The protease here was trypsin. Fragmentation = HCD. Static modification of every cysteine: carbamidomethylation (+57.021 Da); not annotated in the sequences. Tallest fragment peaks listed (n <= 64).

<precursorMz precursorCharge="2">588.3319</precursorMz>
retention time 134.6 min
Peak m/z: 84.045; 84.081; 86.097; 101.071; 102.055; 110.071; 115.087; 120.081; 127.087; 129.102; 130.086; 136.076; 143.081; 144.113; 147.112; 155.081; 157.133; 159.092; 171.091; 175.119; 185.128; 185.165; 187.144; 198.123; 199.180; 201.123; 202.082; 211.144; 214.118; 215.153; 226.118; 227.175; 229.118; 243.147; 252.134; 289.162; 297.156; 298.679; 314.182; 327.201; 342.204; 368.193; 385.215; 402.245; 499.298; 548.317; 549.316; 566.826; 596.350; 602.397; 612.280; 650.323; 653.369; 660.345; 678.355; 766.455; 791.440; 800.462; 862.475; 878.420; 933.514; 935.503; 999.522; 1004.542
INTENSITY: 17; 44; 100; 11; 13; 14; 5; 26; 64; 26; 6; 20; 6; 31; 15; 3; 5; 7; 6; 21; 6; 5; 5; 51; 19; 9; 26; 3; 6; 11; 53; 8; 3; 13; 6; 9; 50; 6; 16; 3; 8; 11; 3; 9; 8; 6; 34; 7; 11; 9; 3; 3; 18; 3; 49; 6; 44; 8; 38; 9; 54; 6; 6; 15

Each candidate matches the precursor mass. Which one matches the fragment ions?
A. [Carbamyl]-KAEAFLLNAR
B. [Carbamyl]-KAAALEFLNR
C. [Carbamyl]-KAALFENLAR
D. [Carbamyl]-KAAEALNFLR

(B)

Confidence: 99%
Identified fragments:
84.045  Imm-E-H2O
84.081  Imm-K-NH3
86.097  Imm-L/I
102.055  Imm-E
115.087  internal AA-CO
120.081  Imm-F
143.081  internal AA
144.113  a1
157.133  internal AL-CO
175.119  y1
185.128  internal AL
214.118  internal AAA
215.153  a2
226.118  b2-NH3
243.147  b2
289.162  y2
297.156  b3-NH3
314.182  b3
327.201  internal AAAL
368.193  b4-NH3
385.215  b4
402.245  y3
549.316  y4
660.345  y5-H2O
678.355  y5
791.440  y6
862.475  y7
933.514  y8
1004.542  y9